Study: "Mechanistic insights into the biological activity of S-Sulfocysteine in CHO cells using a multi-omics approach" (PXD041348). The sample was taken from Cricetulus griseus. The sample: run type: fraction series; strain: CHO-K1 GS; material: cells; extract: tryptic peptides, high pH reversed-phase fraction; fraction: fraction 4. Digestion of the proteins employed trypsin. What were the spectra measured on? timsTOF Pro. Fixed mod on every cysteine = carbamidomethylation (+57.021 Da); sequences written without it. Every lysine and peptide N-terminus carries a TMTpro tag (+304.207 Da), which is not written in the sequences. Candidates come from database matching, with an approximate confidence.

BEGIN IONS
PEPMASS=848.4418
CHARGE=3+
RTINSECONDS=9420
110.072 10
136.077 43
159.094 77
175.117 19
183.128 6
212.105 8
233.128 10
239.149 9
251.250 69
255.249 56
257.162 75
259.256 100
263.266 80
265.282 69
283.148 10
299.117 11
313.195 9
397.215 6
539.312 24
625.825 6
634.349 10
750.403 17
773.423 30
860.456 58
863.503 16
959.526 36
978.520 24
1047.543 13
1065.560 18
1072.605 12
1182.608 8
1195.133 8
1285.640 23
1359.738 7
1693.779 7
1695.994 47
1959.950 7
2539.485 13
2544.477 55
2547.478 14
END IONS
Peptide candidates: {"FSPNLDSYGWLVSGGQSGLVR": "99%"}
Molecular formula: C109[13C]7H176N28[15N]2O34 | Bond coverage: 11 of 20 | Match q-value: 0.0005 | Precursor neutral mass: 2542.304 Da
Assigned peaks: 175.117 y1, 773.423 y8, 860.456 y9, 959.526 y10, 1072.605 y11, 539.312 b2, 750.403 b4, 863.503 b5, 978.520 b6, 1065.560 b7, 1285.640 b9, 257.162 y2-NH3, 1047.543 b7-H2O, 136.077 Y immonium, 159.094 W immonium